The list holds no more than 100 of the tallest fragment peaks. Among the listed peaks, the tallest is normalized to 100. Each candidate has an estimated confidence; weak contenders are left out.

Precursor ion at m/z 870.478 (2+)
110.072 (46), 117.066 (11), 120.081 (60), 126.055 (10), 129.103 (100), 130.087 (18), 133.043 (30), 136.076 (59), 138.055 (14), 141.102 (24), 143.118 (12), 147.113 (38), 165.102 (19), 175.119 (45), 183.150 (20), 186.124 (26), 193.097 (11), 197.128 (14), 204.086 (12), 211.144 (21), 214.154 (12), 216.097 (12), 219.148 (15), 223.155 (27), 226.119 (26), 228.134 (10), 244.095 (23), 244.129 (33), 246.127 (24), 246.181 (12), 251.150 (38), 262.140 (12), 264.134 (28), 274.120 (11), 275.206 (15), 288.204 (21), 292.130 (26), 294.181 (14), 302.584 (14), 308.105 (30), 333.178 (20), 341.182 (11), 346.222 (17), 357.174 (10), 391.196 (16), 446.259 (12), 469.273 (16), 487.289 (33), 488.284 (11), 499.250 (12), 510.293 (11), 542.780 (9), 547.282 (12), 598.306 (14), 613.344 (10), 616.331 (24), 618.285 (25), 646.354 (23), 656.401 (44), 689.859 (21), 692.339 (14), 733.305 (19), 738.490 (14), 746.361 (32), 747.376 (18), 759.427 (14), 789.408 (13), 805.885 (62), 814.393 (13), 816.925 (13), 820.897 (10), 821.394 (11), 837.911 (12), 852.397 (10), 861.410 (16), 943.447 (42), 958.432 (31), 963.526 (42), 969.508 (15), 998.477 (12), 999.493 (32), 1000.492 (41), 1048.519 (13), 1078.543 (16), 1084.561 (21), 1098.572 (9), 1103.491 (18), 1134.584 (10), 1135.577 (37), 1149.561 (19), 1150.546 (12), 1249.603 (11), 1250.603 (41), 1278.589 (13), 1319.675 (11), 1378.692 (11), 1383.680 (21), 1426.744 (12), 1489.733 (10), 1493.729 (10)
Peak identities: 129.10 is y1-H2O | 656.40 is y6 | 147.11 is y1 | 244.13 is y2-H2O | 1084.56 is b10 | 333.18 is y3 | 130.09 is y1-NH3 | 446.26 is y4 | 262.14 is y2 | 1426.74 is y13 | 542.78 is b10²⁺
Interpretation: KQGGLGQM[Carbamidomethyl]NIPLLADK (very weak)

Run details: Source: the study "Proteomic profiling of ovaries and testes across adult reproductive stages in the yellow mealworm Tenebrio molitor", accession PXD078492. Sample source (organism): Tenebrio molitor. The sample: material: ovary; time: 1 days post-eclosion. The enzyme used for digestion was trypsin. MS2 spectra: HCD, acquired on Q Exactive HF.